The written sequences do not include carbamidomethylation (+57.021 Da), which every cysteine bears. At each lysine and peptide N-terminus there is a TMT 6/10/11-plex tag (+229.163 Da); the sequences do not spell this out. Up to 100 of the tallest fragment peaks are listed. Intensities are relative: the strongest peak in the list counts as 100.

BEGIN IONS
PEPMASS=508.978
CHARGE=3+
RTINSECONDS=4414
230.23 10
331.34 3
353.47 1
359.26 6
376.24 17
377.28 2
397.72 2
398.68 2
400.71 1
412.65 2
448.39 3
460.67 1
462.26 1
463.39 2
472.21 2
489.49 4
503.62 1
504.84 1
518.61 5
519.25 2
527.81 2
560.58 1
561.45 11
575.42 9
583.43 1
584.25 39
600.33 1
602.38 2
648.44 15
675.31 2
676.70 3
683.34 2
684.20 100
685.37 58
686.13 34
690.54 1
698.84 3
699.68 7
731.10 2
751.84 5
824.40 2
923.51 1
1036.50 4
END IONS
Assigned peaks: no assignments
Leading candidate: none found
Observed mass: 1523.912 Da

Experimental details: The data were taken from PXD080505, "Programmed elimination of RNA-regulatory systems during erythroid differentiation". Species listed for the study: Homo sapiens and Mus musculus. The peptides result from digestion with trypsin. Precursor fragmentation: CID. Fragments were measured at unit resolution, so match them within 0.5 m/z.